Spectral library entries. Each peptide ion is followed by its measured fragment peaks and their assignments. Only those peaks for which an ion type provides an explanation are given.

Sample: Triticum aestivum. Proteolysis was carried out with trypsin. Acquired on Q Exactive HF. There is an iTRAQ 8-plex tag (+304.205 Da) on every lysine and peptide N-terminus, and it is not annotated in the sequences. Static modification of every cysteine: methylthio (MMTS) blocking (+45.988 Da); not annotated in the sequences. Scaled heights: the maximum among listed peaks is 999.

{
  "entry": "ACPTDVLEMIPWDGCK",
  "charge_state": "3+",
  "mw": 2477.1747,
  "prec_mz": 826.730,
  "mz": [102.055, 104.053, 159.091, 213.160, 243.133, 256.144, 284.139, 305.210, 314.134, 376.248, 451.315, 525.244, 528.248, 600.309, 657.333, 772.359, 838.371, 937.436, 958.435, 1050.515, 1055.491, 1179.563, 1310.596],
  "ab": [58, 165, 71, 41, 157, 154, 102, 117, 64, 179, 149, 302, 136, 53, 363, 211, 999, 747, 97, 125, 679, 441, 425],
  "label": ["imm(E)", "imm(M)", "imm(W)", "internal-VL", "internal-LE", "internal-PW-CO", "internal-PW", "cleaved tag", "internal-PTD", "b1", "y1", "b2", "y6++", "y2", "y3", "y4", "b5", "b6", "y5", "b7", "y6", "b8", "b9"]
}
Confidence: high

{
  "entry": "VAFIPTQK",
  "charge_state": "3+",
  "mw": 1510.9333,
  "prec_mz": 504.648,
  "mz": [101.071, 171.112, 181.097, 199.107, 305.209, 340.714, 376.283, 389.240, 404.278, 447.320, 451.314, 475.313, 561.362, 562.346, 579.373, 594.388, 622.382, 680.420, 707.473, 735.467, 759.463, 777.474],
  "ab": [71, 180, 43, 103, 187, 36, 80, 173, 531, 62, 382, 962, 52, 172, 142, 300, 999, 200, 63, 212, 78, 295],
  "label": ["imm(Q)", "internal-PT-CO", "internal-PT-H2O", "internal-PT", "cleaved tag", "y3++", "a1", "y4++", "b1", "a2", "y1", "b2", "y2-H2O", "y2-NH3", "y2", "a3", "b3", "y3", "a4", "b4", "y4-H2O", "y4"]
}
Confidence: fairly high

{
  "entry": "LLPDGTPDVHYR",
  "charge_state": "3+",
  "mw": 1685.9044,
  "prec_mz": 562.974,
  "mz": [110.071, 136.075, 175.118, 185.091, 213.086, 237.134, 238.124, 270.108, 287.658, 301.129, 338.181, 371.155, 390.296, 393.697, 418.291, 449.213, 458.213, 475.240, 503.380, 531.375, 557.281, 574.308, 689.335, 743.457, 769.361, 786.387, 800.476, 926.445, 944.456, 1059.483, 1138.525, 1156.533],
  "ab": [154, 43, 161, 111, 348, 64, 39, 208, 39, 38, 123, 52, 104, 213, 999, 59, 65, 169, 122, 641, 46, 496, 252, 58, 46, 687, 110, 51, 159, 96, 39, 86],
  "label": ["imm(H)", "imm(Y)", "y1", "internal-PD-CO", "internal-PD", "internal-VH", "y3++", "internal-PDG", "y4++", "internal-HY", "y2", "internal-PDGT", "a1", "y6++", "b1", "internal-PDVH", "y3-NH3", "y3", "a2", "b2", "y4-NH3", "y4", "y5", "b4", "y6-NH3", "y6", "b5", "y8-H2O", "y8", "y9", "y10-H2O", "y10"]
}
Confidence: high

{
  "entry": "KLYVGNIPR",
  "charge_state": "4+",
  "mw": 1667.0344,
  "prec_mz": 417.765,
  "mz": [136.075, 158.092, 172.071, 175.119, 255.145, 271.140, 272.171, 369.256, 385.256, 425.798, 482.272, 499.298, 507.330, 539.293, 556.319, 642.395, 655.387, 818.450],
  "ab": [624, 47, 66, 171, 276, 48, 249, 999, 57, 619, 25, 115, 225, 45, 632, 32, 237, 75],
  "label": ["imm(Y)", "y1-NH3", "internal-GN", "y1", "y2-NH3", "internal-VGN", "y2", "b1++", "y3", "b2++", "y4-NH3", "y4", "b3++", "y5-NH3", "y5", "b6++", "y6", "y7"]
}
Confidence: high